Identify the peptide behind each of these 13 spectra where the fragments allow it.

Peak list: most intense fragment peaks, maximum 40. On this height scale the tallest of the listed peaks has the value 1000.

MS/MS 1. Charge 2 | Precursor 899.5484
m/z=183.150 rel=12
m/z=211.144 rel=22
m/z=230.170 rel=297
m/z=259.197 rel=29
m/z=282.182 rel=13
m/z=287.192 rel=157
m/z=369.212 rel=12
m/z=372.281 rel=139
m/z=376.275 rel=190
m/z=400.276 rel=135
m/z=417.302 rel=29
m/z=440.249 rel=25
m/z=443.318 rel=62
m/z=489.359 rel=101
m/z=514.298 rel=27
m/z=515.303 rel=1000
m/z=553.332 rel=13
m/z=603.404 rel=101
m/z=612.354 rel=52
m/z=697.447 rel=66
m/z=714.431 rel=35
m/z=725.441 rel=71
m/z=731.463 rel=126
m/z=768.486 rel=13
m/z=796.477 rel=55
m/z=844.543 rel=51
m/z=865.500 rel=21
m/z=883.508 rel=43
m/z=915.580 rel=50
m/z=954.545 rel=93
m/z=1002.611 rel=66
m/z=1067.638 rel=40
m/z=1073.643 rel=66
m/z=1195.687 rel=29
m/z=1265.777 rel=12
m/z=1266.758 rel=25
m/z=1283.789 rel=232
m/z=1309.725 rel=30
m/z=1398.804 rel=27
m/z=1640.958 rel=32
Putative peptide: [TMT6plex]-GIDPIASAIQNLK[TMT6plex]
Estimated confidence: 0.99
Alternatives: nothing close
Modifications: a TMT 6/10/11-plex tag on the N-terminus and a TMT 6/10/11-plex tag on K13; Mass error: +3.2 ppm; Matched intensity: 96%; Bonds covered: 12 of 12; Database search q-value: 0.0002
Interpreted peaks: b3 = 515.303, whole tag = 230.170, y10 = 1283.789, y1 = 376.275, b1 = 287.192, a2 = 372.281, b2 = 400.276, y4 = 731.463, y2 = 489.359, y3 = 603.404, b8 = 954.545, b5 = 725.441, a5 = 697.447, y8 = 1073.643, y7 = 1002.611, b6 = 796.477, b4 = 612.354, y5 = 844.543, y6 = 915.580, b7 = 883.508, b9 = 1067.638, y4-NH3 = 714.431, b11 = 1309.725, a1 = 259.197, b10 = 1195.687, y11 = 1398.804, int PIASA = 440.249, y10-NH3 = 1266.758, int PI = 211.144, b7-H2O = 865.500, a6 = 768.486, int PIA = 282.182, int PIASAI = 553.332, int PI-CO = 183.150, int PIAS = 369.212, y10-H2O = 1265.777

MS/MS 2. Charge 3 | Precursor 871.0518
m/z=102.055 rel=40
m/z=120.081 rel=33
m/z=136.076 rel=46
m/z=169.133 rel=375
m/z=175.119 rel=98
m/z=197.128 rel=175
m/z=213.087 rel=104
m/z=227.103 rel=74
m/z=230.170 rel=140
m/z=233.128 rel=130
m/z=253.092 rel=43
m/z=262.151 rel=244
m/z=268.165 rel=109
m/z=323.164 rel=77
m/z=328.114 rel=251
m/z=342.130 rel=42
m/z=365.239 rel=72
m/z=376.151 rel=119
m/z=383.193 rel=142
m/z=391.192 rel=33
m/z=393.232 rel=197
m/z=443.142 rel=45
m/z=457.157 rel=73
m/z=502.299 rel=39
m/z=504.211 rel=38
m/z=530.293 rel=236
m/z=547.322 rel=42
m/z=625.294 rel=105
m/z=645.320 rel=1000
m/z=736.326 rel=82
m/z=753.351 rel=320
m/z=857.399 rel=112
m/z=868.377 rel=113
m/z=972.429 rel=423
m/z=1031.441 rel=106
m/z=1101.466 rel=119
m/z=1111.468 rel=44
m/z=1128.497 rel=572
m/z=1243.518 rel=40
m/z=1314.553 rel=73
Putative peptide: [TMT6plex]-YHDPDDEPVADPYDQSFESR
Estimated confidence: 0.99
Alternatives: nothing close
Modifications: a TMT 6/10/11-plex tag on the N-terminus; Mass error: -0.5 ppm; Matched intensity: 97%; Bonds covered: 16 of 19; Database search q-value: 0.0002
Interpreted peaks: b3 = 645.320, y9 = 1128.497, b6 = 972.429, int PV-CO = 169.133, y6 = 753.351, int DPD = 328.114, y2 = 262.151, b2 = 530.293, b1 = 393.232, int PV = 197.128, int PVAD = 383.193, whole tag = 230.170, b7 = 1101.466, int DPY = 376.151, y7 = 868.377, b5 = 857.399, int PVA = 268.165, y8 = 1031.441, y5 = 625.294, int DP = 213.087, y1 = 175.119, y6-NH3 = 736.326, b3(2+) = 323.164, int EP = 227.103, int PDDE = 457.157, y11 = 1314.553, a1 = 365.239, Y immonium = 136.076, int DPDD = 443.142, y9-NH3 = 1111.468, int HD = 253.092, int DEP = 342.130, y10 = 1243.518, E immonium = 102.055, a2 = 502.299, int PYDQ = 504.211, F immonium = 120.081, y3 = 391.192

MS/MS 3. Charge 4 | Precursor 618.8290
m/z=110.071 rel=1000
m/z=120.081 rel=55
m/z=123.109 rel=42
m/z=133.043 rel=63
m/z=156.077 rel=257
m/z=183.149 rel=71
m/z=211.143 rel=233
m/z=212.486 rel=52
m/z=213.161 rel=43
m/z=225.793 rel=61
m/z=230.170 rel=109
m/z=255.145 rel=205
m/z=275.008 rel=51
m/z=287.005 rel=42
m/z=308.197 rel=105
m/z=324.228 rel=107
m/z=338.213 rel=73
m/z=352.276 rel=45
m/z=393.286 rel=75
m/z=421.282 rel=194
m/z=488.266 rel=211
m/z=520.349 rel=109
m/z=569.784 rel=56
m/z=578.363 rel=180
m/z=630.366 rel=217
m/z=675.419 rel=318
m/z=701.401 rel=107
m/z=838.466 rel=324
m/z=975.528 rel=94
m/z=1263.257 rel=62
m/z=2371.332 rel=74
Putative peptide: [TMT6plex]-LTADAHHYLC[Carbamidomethyl]TDVAPPLIVH
Estimated confidence: 0.90
Alternatives: nothing close
Modifications: a TMT 6/10/11-plex tag on the N-terminus and carbamidomethylation on C10; Mass error: +1.4 ppm; Matched intensity: 87%; Bonds covered: 8 of 19; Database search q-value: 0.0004
Interpreted peaks: H immonium = 110.071, b6 = 838.466, y6 = 675.419, y1 = 156.077, int PL = 211.143, b4 = 630.366, b7(2+) = 488.266, y2 = 255.145, int PPLI = 421.282, y5 = 578.363, whole tag = 230.170, int PPLIV = 520.349, b5 = 701.401, int PLI = 324.228, int PPL = 308.197, b7 = 975.528, y6(2+) = 338.213, int PL-CO = 183.149, C(cam) immonium = 133.043, int IV = 213.161

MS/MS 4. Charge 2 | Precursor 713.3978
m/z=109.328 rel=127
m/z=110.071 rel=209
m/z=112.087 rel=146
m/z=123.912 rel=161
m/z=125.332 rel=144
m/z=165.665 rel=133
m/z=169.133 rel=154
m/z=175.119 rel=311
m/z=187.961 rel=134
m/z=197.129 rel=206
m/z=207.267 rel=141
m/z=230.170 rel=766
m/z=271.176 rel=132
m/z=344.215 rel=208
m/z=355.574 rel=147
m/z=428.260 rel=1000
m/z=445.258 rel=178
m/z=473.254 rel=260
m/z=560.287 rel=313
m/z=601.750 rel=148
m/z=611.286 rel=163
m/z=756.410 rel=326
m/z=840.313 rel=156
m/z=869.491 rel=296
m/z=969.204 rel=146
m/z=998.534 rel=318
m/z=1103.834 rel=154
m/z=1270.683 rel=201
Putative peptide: [TMT6plex]-NQ[Deamidated]SPVLEPVGR
Estimated confidence: 0.95
Alternatives: nothing close
Modifications: a TMT 6/10/11-plex tag on the N-terminus and deamidation on Q2; Mass error: -1.1 ppm; Matched intensity: 66%; Bonds covered: 7 of 10; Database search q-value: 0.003
Interpreted peaks: y4 = 428.260, whole tag = 230.170, b5 = 756.410, b7 = 998.534, b3 = 560.287, y1 = 175.119, b6 = 869.491, b2 = 473.254, b1 = 344.215, int PV = 197.129, a2 = 445.258, int PV-CO = 169.133, R-NH3 immonium = 112.087

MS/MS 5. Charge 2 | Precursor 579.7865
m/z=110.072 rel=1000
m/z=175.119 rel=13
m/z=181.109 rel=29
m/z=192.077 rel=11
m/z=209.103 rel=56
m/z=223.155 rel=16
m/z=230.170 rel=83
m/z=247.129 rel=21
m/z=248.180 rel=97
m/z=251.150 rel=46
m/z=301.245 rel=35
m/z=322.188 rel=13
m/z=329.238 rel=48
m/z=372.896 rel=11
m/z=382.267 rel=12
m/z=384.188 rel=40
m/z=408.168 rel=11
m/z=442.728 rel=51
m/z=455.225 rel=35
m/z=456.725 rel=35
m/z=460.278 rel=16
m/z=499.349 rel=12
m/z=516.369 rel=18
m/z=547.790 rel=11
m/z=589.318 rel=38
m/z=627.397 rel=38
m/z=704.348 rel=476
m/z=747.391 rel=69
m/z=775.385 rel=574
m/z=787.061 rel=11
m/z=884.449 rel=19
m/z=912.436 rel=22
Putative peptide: [TMT6plex]-VMEDAHLD
Estimated confidence: 0.99
Alternatives: nothing close
Modifications: a TMT 6/10/11-plex tag on the N-terminus; Mass error: -0.4 ppm; Matched intensity: 90%; Bonds covered: 6 of 7; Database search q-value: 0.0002
Interpreted peaks: H immonium = 110.072, b5 = 775.385, b4 = 704.348, whole tag = 230.170, a5 = 747.391, int AH = 209.103, b1 = 329.238, int HL = 251.150, y3 = 384.188, b3 = 589.318, b6(2+) = 456.725, y4 = 455.225, a1 = 301.245, int AH-CO = 181.109, b6 = 912.436, y2 = 247.129, a6 = 884.449, b2 = 460.278, int HL-CO = 223.155, int AHL = 322.188

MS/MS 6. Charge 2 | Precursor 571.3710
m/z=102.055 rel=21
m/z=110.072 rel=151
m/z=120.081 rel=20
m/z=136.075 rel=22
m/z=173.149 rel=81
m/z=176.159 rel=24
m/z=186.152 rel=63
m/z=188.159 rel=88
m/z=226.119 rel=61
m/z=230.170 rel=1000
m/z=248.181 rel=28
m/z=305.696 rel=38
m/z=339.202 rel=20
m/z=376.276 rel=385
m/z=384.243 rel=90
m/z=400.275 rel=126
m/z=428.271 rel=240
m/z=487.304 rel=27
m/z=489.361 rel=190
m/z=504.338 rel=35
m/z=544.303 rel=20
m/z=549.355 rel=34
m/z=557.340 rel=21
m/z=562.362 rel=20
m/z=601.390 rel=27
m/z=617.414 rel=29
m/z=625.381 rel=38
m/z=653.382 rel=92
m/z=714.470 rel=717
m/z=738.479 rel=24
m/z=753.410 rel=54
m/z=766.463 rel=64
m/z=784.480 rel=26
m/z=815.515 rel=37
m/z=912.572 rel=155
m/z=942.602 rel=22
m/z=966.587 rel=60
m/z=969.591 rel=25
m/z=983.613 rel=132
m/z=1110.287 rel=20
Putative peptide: [TMT6plex]-PTPAGLK[TMT6plex]
Estimated confidence: 0.98
Alternatives: nothing close
Modifications: a TMT 6/10/11-plex tag on the N-terminus and a TMT 6/10/11-plex tag on K7; Mass error: +0.2 ppm; Matched intensity: 69%; Bonds covered: 5 of 6; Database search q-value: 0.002
Interpreted peaks: whole tag = 230.170, y5 = 714.470, y1 = 376.276, b2 = 428.271, y2 = 489.361, a2 = 400.275, b5 = 653.382, b6 = 766.463, int PAG = 226.119, y6 = 815.515, y4 = 617.414, p-H2O(2+) = 562.362, int PAGL = 339.202

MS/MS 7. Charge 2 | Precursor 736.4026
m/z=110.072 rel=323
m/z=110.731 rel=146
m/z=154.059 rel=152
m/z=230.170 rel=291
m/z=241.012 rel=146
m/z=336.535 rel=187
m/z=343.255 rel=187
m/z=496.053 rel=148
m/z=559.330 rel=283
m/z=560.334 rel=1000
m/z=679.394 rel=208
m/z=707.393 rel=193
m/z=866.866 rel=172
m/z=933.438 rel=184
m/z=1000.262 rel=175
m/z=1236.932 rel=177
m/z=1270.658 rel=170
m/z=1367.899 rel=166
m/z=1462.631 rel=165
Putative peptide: [TMT6plex]-IFEYETQRR as its M+1 isotope
Estimated confidence: 0.35
Alternatives: nothing close
Interpreted peaks: y4 = 560.334, whole tag = 230.170, b1 = 343.255

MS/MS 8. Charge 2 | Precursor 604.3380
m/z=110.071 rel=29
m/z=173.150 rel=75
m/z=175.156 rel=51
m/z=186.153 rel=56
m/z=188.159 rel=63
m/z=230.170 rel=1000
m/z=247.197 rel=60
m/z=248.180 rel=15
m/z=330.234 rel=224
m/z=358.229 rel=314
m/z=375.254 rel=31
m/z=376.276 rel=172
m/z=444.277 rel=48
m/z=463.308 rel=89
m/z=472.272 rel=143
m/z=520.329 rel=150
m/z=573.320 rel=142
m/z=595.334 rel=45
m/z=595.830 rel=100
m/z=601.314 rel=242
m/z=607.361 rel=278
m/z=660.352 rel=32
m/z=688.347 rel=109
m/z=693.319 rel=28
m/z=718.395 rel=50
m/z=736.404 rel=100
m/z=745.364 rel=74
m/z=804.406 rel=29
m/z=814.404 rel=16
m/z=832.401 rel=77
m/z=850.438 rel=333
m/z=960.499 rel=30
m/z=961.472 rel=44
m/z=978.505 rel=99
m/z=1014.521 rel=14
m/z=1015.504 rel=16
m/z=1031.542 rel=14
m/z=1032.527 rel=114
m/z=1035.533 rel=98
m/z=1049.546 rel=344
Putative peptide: [TMT6plex]-QNESGSK[TMT6plex]
Estimated confidence: 0.99
Alternatives: nothing close
Modifications: a TMT 6/10/11-plex tag on the N-terminus and a TMT 6/10/11-plex tag on K7; Mass error: +0.4 ppm; Matched intensity: 69%; Bonds covered: 6 of 6; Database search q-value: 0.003
Interpreted peaks: whole tag = 230.170, b1 = 358.229, y4 = 607.361, b3 = 601.314, a1 = 330.234, y1 = 376.276, y3 = 520.329, b2 = 472.272, a3 = 573.320, b4 = 688.347, y5 = 736.404, p-NH3(2+) = 595.830, y2 = 463.308, b6 = 832.401, b5 = 745.364, y5-H2O = 718.395, a2 = 444.277, p-H2O(2+) = 595.334, a4 = 660.352, a6 = 804.406

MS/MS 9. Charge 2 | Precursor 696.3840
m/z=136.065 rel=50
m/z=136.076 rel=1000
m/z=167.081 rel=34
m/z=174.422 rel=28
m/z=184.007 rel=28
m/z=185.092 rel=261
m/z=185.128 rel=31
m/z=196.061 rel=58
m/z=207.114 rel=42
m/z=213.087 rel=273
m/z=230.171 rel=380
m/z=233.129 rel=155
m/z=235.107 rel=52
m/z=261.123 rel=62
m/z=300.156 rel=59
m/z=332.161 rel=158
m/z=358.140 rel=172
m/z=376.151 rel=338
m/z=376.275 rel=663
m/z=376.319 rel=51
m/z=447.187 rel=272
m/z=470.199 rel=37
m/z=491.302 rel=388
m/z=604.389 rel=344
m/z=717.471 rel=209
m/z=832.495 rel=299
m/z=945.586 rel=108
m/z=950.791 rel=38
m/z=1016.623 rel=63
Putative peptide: DPYALDLIDK[TMT6plex]
Estimated confidence: 0.99
Alternatives: nothing close
Modifications: a TMT 6/10/11-plex tag on K10; Mass error: -0.9 ppm; Matched intensity: 94%; Bonds covered: 8 of 9; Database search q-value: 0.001
Interpreted peaks: Y immonium = 136.076, y1 = 376.275, y2 = 491.302, whole tag = 230.171, y3 = 604.389, b3 = 376.151, y5 = 832.495, b2 = 213.087, b4 = 447.187, a2 = 185.092, y4 = 717.471, b3-H2O = 358.140, int PYA = 332.161, int PY-CO = 233.129, y6 = 945.586, y7 = 1016.623, int PY = 261.123, int ALD = 300.156, int YA = 235.107, int YA-CO = 207.114, int AL = 185.128

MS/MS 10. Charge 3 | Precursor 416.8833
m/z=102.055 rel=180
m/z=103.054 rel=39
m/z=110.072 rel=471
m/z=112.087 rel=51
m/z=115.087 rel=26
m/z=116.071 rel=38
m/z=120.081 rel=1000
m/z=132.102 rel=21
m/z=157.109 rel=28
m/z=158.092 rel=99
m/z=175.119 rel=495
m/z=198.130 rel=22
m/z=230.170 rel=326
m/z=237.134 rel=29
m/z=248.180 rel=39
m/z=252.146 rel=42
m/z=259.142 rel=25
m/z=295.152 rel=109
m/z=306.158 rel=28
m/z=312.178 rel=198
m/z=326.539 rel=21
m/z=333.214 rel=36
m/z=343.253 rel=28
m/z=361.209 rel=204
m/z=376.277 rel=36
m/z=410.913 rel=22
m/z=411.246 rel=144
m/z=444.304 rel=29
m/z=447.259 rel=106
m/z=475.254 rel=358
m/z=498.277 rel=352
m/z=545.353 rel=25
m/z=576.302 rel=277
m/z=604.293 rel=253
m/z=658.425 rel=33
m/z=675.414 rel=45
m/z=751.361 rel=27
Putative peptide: [TMT6plex]-MNEFSVHR
Estimated confidence: 0.99
Alternatives: nothing close
Modifications: a TMT 6/10/11-plex tag on the N-terminus; Mass error: -0.2 ppm; Matched intensity: 90%; Bonds covered: 7 of 7; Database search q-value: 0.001
Interpreted peaks: F immonium = 120.081, y1 = 175.119, H immonium = 110.072, b2 = 475.254, y4 = 498.277, whole tag = 230.170, a3 = 576.302, b3 = 604.293, b1 = 361.209, y2 = 312.178, E immonium = 102.055, y3 = 411.246, y2-NH3 = 295.152, a2 = 447.259, y1-NH3 = 158.092, R-NH3 immonium = 112.087, a1 = 333.214, int VH = 237.134, y1-H2O = 157.109, b4 = 751.361

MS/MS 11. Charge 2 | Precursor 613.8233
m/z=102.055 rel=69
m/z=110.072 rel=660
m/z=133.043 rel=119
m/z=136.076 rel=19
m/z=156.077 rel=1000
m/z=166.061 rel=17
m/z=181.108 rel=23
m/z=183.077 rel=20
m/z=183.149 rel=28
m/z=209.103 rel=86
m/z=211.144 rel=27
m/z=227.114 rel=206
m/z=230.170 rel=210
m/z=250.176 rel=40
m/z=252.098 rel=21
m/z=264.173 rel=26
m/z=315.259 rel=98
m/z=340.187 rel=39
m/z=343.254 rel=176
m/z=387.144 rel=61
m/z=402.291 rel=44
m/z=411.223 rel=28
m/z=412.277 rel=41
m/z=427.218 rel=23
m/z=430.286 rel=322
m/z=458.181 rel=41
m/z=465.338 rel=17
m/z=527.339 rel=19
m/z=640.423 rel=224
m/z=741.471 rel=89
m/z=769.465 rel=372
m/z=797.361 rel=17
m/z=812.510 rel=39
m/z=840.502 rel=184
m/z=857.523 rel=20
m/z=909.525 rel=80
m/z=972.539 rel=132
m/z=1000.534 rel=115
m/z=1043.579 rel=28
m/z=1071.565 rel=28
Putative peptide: [TMT6plex]-LSPLEAC[Carbamidomethyl]AH
Estimated confidence: 0.99
Alternatives: nothing close
Modifications: a TMT 6/10/11-plex tag on the N-terminus and carbamidomethylation on C7; Mass error: -0.6 ppm; Matched intensity: 94%; Bonds covered: 8 of 8; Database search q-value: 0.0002
Interpreted peaks: y1 = 156.077, H immonium = 110.072, b5 = 769.465, b2 = 430.286, b4 = 640.423, whole tag = 230.170, y2 = 227.114, b6 = 840.502, b1 = 343.254, a7 = 972.539, C(cam) immonium = 133.043, b7 = 1000.534, a1 = 315.259, a5 = 741.471, y2-H2O = 209.103, E immonium = 102.055, y3 = 387.144, a2 = 402.291, b2-H2O = 412.277, y4 = 458.181, a6 = 812.510, int PLE = 340.187, int PL-CO = 183.149, int PLEA = 411.223, b8 = 1071.565, a8 = 1043.579, int PL = 211.144, int SPLE = 427.218, b3 = 527.339, y7 = 797.361

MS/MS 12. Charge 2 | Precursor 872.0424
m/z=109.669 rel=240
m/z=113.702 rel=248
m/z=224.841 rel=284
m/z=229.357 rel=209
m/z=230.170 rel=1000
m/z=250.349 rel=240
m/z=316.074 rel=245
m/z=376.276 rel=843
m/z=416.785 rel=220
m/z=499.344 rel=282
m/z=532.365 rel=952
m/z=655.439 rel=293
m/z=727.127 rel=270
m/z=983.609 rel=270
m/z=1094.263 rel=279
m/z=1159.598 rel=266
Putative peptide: [TMT6plex]-GLVGVNLTLDGVK[TMT6plex]
Estimated confidence: 0.90
Alternatives: nothing close
Modifications: a TMT 6/10/11-plex tag on the N-terminus and a TMT 6/10/11-plex tag on K13; Mass error: -0.3 ppm; Matched intensity: 59%; Bonds covered: 5 of 12; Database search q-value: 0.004
Interpreted peaks: whole tag = 230.170, y3 = 532.365, y1 = 376.276, b5 = 655.439, b3 = 499.344, b8 = 983.609

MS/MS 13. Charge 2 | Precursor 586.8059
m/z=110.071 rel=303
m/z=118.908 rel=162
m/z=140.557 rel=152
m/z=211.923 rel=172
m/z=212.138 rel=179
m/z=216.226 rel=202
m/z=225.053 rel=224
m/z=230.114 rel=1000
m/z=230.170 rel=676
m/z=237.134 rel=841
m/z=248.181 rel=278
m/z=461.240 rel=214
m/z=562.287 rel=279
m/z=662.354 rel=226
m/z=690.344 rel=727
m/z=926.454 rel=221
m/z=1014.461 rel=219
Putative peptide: [TMT6plex]-AC[Carbamidomethyl]TQPRPN
Estimated confidence: 0.98
Alternatives: nothing close
Modifications: a TMT 6/10/11-plex tag on the N-terminus and carbamidomethylation on C2; Mass error: +0.1 ppm; Matched intensity: 55%; Bonds covered: 4 of 7; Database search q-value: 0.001
Interpreted peaks: y2 = 230.114, b4 = 690.344, whole tag = 230.170, b3 = 562.287, a4 = 662.354, b6-NH3 = 926.454, b2 = 461.240

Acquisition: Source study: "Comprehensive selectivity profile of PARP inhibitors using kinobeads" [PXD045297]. Taxon: Homo sapiens. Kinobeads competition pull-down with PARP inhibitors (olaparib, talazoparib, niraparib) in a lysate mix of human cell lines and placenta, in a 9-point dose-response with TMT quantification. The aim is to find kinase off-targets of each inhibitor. The protease here was trypsin.